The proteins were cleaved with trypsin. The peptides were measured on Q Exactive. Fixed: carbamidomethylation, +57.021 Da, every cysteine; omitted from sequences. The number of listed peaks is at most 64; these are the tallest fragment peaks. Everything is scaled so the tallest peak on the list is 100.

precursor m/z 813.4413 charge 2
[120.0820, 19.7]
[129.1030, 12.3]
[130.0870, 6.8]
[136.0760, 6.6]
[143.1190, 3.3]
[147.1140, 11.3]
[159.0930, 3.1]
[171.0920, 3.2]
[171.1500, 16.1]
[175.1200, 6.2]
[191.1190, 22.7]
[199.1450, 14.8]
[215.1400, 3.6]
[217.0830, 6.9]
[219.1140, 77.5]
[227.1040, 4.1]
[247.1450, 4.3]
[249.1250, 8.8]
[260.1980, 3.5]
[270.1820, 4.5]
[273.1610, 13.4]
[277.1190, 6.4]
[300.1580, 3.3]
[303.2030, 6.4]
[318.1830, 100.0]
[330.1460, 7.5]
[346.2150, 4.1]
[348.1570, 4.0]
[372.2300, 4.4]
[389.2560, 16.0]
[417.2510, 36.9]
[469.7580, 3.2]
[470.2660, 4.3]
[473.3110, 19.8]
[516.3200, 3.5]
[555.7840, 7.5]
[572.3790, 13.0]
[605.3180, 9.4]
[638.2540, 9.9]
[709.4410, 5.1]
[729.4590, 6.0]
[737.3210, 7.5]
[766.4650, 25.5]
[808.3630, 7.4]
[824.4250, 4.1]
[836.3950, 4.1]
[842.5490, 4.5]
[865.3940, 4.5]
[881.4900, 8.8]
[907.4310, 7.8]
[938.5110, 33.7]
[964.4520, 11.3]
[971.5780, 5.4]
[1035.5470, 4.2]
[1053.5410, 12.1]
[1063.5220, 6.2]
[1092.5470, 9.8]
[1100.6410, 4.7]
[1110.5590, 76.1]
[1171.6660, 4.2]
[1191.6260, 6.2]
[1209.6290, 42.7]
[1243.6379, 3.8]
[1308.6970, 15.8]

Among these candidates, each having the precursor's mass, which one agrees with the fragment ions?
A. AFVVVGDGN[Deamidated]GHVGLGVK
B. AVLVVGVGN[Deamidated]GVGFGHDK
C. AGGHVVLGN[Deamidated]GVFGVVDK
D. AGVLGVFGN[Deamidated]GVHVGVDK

A fits best. b and y ions with a match: 19 for A, 1 for B, 1 for C and 1 for D.

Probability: 99%
Fragment annotation: y1 (147.11), y3 (303.20), y5 (473.31), y6 (572.38), y7 (709.44), y8 (766.47), y9 (881.49), y10 (938.51), y10 2+ (469.76), y11 (1053.54), y12 (1110.56), y12 2+ (555.78), y13 (1209.63), y13 2+ (605.32), y14 (1308.70), b2 (219.11), b3 (318.18), b4 (417.25), b5 (516.32), y1-H2O (129.10), y1-NH3 (130.09), y12-H2O (1092.55), y13-H2O (1191.63), a2 (191.12), a4 (389.26), int(VV-CO) (171.15), int(VV) (199.15), int(FV) (247.15), int(VGL) (270.18), int(FVV) (346.22), immonium F (120.08)